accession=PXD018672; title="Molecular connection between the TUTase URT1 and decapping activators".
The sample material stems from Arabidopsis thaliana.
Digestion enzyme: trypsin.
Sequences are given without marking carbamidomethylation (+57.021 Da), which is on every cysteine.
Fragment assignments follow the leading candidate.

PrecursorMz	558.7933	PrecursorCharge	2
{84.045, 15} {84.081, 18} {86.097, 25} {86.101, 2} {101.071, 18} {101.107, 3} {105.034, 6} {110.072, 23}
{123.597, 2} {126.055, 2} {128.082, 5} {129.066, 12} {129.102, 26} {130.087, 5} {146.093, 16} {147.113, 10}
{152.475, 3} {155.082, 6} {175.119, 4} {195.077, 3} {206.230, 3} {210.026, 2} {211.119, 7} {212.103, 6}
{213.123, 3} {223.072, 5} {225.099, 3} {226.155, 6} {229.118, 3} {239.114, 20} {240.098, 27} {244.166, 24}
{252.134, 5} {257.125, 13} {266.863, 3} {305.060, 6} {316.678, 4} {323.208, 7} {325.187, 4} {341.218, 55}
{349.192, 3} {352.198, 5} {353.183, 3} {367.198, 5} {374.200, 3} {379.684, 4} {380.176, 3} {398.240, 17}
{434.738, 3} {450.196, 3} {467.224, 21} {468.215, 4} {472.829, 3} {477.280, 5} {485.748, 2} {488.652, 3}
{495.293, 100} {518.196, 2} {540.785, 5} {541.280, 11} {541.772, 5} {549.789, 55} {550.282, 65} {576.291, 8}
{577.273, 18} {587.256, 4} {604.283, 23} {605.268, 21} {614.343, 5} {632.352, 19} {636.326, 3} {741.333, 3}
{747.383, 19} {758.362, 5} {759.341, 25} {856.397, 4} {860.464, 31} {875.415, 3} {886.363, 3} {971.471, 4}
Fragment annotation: y1 +K = 147.11 | y2 +P = 244.17 | y3 +P = 341.22 | y4 +G = 398.24 | y5 +P = 495.29 | y6 +H = 632.35 | y6++ = 316.68 | y7 +D = 747.38 | y8 +I = 860.46 | b2 +QQ = 257.13 | y1-H2O = 129.10 | y1-NH3 = 130.09 | y2-H2O = 226.16 | y3-H2O = 323.21 | b2-H2O = 239.11 | b2-NH3 = 240.10 | b3-H2O = 352.20 | b3-NH3 = 353.18 | b4-H2O = 467.22 | b5-H2O = 604.28 | b5-NH3 = 605.27 | b7-H2O = 758.36 | b7-NH3 = 759.34 | b7-H2O++ = 379.68 | b7-NH3++ = 380.18 | b8-NH3 = 856.40 | a1 = 101.07 | p-H2O++ = 549.79 | p-NH3++ = 550.28 | int(PG) = 155.08 | int(ID) = 229.12 | int(PGP) = 252.13 | immonium Q-NH3 = 84.05 | immonium K-NH3 = 84.08 | immonium L/I = 86.10 | immonium K = 101.11 | immonium H = 110.07
Shortlist:
1) QQIDHPGPPK 0.99
Molecular formula: C49H77N15O15; Error: -0.3 ppm; Bond coverage: 8 of 9; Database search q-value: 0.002; Cleavage: one end was not made by the enzyme; Order not fixed by the main ion series: none